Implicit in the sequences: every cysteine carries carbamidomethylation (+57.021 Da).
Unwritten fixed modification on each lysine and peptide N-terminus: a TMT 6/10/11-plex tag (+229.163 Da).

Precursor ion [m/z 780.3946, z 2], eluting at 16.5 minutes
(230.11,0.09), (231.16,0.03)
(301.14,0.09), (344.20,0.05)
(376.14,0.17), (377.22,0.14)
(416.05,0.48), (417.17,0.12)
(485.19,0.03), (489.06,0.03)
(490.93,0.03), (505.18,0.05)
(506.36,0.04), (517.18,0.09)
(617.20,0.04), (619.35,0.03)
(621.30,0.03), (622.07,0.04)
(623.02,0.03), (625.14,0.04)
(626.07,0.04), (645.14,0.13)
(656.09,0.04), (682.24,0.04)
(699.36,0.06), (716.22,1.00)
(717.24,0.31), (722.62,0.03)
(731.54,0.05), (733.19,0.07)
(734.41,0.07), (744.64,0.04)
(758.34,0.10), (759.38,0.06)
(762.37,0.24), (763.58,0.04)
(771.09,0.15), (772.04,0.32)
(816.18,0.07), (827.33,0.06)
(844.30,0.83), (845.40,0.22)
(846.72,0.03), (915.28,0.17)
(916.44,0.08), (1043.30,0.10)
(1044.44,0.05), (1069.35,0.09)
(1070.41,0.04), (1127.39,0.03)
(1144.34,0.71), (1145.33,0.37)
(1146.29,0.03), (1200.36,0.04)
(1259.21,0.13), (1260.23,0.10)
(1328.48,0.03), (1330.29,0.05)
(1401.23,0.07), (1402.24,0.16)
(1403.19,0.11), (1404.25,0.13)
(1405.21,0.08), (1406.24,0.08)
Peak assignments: 844.30 is y7, 915.28 is y8, 1043.30 is y9, 1144.34 is y10, 301.14 is b1, 416.05 is b2, 517.18 is b3, 645.14 is b4, 1069.35 is b8, 1200.36 is b9, 1328.48 is b10, 1127.39 is y10-NH3, 489.06 is a3, 617.20 is a4, 716.22 is y6 or b5, 771.09 is prec-H2O^2, 772.04 is prec-NH3^2, 417.17 is b2 M+1, 845.40 is y7 M+1, 916.44 is y8 M+1, 1044.44 is y9 M+1, 1070.41 is b8 M+1, 1145.33 is y10 M+1
Sequences that fit:
* ADTQAQPQMQGR	secure
Modifications: only the fixed ones
Formula: C60[13C]4H107N20[15N]O22S
Calculated mass: 1558.7725 Da
Precursor mass error: +1.4 ppm
Share of listed intensity explained: 63%
Bond coverage: 8 of 11
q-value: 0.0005
Organism: Mus musculus
Observed mass: 1558.775 Da
Stretches of unproven order: Q6-Q8, G11-R12

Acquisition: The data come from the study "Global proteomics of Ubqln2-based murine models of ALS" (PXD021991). Organisms in this study: Homo sapiens and Mus musculus. Digestion protease: trypsin. Note that fragmentation was by CID. Fragments were measured at unit resolution, so match them within 0.5 m/z.